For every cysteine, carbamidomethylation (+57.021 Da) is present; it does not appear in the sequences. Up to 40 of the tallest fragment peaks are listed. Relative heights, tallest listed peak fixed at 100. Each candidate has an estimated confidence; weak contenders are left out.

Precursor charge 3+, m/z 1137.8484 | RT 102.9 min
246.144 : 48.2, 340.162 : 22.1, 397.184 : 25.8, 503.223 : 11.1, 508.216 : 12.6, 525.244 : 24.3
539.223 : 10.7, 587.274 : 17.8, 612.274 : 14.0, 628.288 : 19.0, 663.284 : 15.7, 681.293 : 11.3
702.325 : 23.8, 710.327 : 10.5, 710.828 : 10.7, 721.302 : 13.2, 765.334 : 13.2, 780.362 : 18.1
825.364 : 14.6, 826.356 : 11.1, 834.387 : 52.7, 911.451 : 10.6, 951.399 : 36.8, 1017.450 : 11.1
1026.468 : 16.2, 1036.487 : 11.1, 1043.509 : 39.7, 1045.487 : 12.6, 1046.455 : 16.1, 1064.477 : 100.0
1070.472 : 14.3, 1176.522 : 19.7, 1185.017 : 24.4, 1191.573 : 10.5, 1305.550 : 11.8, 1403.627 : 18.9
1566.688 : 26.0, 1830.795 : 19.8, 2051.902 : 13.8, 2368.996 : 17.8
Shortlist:
  TEPNWHGELPNQYTYGYGNFPNGQQSSVLGG (strong, 90%)
Mods: none; Calculated mass: 3410.5228 Da; Error: +0.2 ppm; Matched intensity: 75%; Cleavages seen: 9 of 30; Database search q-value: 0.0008; Organism: Ramazzottius varieornatus
Fragment annotation: y3+ 246.144; y11+ 1043.509; b6+ 765.334; b8+ 951.399; b9+ 1064.477; b12+ 1403.627; b12++ 702.325; b13+ 1566.688; b14++ 834.387; b15+ 1830.795; b20+ 2368.996; b20++ 1185.017; y11-NH3+ 1026.468; b9-H2O+ 1046.455; b14-H2O++ 825.364; b17-NH3++ 1017.450; b20-NH3++ 1176.522; a9+ 1036.487; internal-PNQ 340.162; internal-PNGQ 397.184; internal-PNQY 503.223; internal-PNGQQ 525.244; internal-PNGQQS 612.274; internal-PNWHGE 721.302

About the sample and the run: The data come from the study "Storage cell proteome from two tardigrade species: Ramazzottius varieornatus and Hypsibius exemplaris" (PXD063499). Species listed for the study: Ramazzottius varieornatus and Hypsibius exemplaris. Experimental condition: material: storage cells; treatment: starved 48 h. Cleavage enzyme: trypsin. Peptides were fragmented with HCD and the spectra were recorded on Orbitrap Exploris 480.